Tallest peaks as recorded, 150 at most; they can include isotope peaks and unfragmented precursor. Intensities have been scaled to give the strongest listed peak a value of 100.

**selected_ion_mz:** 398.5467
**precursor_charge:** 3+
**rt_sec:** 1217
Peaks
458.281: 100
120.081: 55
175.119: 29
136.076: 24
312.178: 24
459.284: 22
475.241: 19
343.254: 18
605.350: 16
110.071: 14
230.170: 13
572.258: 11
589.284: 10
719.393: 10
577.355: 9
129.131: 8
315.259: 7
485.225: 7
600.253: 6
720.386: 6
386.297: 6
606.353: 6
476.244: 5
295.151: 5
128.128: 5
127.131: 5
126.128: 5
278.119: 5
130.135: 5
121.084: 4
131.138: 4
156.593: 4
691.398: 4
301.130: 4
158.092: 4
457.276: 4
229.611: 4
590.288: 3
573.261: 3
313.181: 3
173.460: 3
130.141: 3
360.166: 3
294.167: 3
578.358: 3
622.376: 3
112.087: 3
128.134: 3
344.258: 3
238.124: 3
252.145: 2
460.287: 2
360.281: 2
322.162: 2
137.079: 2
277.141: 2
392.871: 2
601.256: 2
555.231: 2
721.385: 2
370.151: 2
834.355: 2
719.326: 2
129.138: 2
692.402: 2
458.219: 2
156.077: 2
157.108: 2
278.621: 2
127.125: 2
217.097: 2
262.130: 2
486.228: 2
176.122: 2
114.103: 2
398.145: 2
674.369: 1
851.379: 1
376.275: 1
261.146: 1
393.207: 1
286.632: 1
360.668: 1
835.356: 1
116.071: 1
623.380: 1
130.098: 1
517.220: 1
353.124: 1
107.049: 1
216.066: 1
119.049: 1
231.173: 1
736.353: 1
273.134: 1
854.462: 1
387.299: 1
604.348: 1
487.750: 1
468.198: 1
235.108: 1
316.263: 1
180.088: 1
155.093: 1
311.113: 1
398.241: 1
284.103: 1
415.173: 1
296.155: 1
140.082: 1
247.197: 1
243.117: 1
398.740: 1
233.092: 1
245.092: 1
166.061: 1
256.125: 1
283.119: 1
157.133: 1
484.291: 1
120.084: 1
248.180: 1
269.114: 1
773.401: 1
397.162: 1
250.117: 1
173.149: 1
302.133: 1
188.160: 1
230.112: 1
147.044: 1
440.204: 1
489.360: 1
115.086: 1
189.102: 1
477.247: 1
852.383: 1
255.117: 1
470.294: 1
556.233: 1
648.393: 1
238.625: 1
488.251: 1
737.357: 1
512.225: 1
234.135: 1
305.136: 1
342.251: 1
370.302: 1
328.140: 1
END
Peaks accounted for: Imm-H (110.071), Imm-R-NH3 (112.087), Imm-F (120.081), Imm-F M+1 (121.084), reporter ion (126.128), reporter ion (127.125), reporter ion (127.131), reporter ion (128.128), reporter ion (128.134), reporter ion (129.131), reporter ion (129.138), reporter ion (130.135), reporter ion (130.141), reporter ion (131.138), Imm-Y (136.076), Imm-Y M+1 (137.079), y2²⁺ (156.593), y1-H2O (157.108), y1-NH3 (158.092), y1 (175.119), y1 M+1 (176.122), y3-NH3²⁺ (229.611), y3-NH3²⁺ M+1 (230.112), whole tag (230.170), whole tag M+1 (231.173), y3²⁺ (238.124), y3²⁺ M+1 (238.625), internal YH-CO (273.134), y4-NH3²⁺ (286.632), y2-H2O (294.167), internal YH (301.130), internal YH M+1 (302.133), y2 (312.178), y2 M+1 (313.181), a1 (315.259), a1 M+1 (316.263), b1 (343.254), b1 M+1 (344.258), y5-NH3²⁺ (360.166), y5-NH3²⁺ M+1 (360.668), precursor-NH3³⁺ (392.871), precursor-NH3³⁺ M+1 (393.207), internal NYH (415.173), y3-NH3 (458.219), b2 (458.281), b2 M+1 (459.284), b2 M+2 (460.287), y3 (475.241), y3 M+1 (476.244), y3 M+2 (477.247), y4-NH3 (572.258), y4-NH3 M+1 (573.261), a3 (577.355), a3 M+1 (578.358), y4 (589.284), y4 M+1 (590.288), b3 (605.350), b3 M+1 (606.353), a4 (691.398), a4 M+1 (692.402), y5-NH3 (719.326), b4 (719.393), y5 (736.353), y5 M+1 (737.357), y6-NH3 (834.355), y6-NH3 M+1 (835.356), y6 (851.379), y6 M+1 (852.383)
Best match: (tmt)-LDFNYHR [99%]
Elemental formula: C52[13C]4H81N14[15N]O14 | Calculated mass: 1192.6192 Da | Mass error: -0.8 ppm | Share of listed intensity explained: 81% | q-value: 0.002 | Taxon: Homo sapiens | Specificity: one end was not made by the enzyme | Residues the ladder does not order: none

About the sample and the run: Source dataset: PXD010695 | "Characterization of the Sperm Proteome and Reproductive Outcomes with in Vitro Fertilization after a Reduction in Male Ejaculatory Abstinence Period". Organism of origin: Homo sapiens. Sample conditions: material: sperm from semen; clinical group: normal. The protease used was trypsin. Instrument: Orbitrap Fusion, HCD.